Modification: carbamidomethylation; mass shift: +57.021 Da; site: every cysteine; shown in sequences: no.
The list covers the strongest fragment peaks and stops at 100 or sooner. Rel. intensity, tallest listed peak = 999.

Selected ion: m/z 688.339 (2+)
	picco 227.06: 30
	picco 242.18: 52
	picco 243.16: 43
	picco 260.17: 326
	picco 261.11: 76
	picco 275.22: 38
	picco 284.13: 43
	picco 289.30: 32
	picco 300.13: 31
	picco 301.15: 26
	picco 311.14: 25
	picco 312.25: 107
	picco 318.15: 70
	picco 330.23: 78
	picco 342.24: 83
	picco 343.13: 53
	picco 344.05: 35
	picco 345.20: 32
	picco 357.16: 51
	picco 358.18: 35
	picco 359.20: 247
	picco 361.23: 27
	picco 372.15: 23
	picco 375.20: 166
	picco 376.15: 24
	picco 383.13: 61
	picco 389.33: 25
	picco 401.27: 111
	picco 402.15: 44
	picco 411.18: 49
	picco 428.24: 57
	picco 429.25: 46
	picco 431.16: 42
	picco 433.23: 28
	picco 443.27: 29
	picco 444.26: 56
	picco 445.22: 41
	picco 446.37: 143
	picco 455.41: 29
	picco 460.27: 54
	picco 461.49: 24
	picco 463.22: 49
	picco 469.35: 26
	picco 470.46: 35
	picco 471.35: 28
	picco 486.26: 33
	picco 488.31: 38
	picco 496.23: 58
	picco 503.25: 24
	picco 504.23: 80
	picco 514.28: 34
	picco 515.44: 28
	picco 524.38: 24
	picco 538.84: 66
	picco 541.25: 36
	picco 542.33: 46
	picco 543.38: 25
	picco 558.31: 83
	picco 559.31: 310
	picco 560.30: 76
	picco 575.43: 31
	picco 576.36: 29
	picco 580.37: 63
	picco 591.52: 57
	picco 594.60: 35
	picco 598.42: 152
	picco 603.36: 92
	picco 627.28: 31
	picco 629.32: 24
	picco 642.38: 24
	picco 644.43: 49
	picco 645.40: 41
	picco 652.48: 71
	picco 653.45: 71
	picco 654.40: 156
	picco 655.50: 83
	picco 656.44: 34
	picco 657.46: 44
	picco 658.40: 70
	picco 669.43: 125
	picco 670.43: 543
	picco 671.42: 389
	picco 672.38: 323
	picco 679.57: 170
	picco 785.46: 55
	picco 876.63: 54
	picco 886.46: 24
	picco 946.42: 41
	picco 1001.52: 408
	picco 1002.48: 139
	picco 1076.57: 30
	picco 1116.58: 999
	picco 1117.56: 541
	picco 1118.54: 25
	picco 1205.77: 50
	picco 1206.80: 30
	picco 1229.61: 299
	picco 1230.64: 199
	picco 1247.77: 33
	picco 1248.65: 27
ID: AVEAERETDDLK
Confidence in the match: 0.99
Other contenders: none close
Protein: Ribonuclease R (rnr, A0A7V9Z7X9)
Residues: 606-617
Measured neutral mass: 1374.663 Da
Matched peaks:
ion	m/z
y2-18	242.18
y2	260.17
b3	300.13
y3	375.20
y3 13C	376.15
y10^2+	603.36
prec-18^2+	679.57
b7	785.46
y7	876.63
b8	886.46
b9	1001.52
b9 13C	1002.48
y9	1076.57
b10	1116.58
b10 13C	1117.56
b11	1229.61
b11 13C	1230.64

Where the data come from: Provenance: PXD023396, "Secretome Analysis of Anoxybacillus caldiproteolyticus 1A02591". organism=Thermaerobacillus caldiproteolyticus. Sample conditions: strain: 1A02591; material: culture supernatant (secretome); medium: casein medium (0.3% casein, 0.2% yeast extract, artificial seawater, pH 7.5); time: 12 h growth at 55°C; extract: TCA/acetone precipitated proteins, trypsin digest; genome: JAEILW000000000. Proteolytic enzyme: trypsin. MS/MS on LTQ Orbitrap Elite, fragmentation by CID. Fragment masses are of low resolution, good to about 0.5 m/z.